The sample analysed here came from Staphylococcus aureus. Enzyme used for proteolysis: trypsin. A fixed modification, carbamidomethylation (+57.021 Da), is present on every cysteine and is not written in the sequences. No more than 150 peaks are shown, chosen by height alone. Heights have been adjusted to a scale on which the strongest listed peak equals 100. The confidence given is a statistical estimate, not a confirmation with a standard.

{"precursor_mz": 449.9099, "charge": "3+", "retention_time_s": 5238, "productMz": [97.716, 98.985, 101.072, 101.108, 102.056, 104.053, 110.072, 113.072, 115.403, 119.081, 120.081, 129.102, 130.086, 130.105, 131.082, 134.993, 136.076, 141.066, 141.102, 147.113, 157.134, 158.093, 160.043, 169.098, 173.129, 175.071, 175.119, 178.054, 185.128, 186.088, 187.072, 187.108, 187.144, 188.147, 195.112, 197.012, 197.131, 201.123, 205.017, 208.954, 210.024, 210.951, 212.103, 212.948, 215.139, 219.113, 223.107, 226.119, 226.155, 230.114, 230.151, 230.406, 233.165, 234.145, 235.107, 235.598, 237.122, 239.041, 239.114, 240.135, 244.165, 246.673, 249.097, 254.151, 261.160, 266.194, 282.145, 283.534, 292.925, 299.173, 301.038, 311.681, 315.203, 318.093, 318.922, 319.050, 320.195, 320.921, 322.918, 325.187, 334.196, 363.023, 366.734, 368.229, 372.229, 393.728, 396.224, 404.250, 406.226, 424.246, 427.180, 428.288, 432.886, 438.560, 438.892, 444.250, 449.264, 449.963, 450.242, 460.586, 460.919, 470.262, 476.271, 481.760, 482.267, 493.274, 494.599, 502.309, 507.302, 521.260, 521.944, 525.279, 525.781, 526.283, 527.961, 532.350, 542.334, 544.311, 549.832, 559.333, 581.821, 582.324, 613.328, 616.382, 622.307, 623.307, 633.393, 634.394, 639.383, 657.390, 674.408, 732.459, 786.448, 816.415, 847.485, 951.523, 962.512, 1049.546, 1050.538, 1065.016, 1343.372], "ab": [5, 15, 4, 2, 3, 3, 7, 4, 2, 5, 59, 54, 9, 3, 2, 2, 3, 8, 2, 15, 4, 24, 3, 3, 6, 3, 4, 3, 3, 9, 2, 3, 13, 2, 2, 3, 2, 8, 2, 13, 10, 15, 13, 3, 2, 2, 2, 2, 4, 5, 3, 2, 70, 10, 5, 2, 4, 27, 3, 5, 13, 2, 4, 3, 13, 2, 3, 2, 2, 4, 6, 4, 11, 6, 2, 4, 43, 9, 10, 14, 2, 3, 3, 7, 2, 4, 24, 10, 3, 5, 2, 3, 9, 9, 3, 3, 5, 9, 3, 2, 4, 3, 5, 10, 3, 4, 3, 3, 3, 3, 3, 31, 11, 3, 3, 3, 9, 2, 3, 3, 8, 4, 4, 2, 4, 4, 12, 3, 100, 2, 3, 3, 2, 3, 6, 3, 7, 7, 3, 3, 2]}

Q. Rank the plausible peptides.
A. NALSDDVTKGLSK [almost certain, 99%]

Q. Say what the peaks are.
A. 129.102 [y_1-H2O] | 525.279 [y_10 2+] | 158.093 [a_2] | 147.113 [y_1] | 633.393 [y_6] | 525.781 [y_10 2+ isotope] | 481.760 [y_9 2+] | 234.145 [y_2] | 404.250 [y_4] | 130.086 [y_1-NH3] | 186.088 [b_2] | 581.821 [y_11 2+] | 962.512 [y_9] | 1049.546 [y_10] | 847.485 [y_8] | 424.246 [y_8 2+] | 582.324 [y_11 2+ isotope] | 299.173 [b_3] | 634.394 [y_6 isotope] | 130.105 [y_1-H2O isotope] | 532.350 [y_5] | 282.145 [b_3-NH3] | 526.283 [y_10 2+ 2nd isotope] | 366.734 [y_7 2+] | 732.459 [y_7] | 101.108 [K immonium]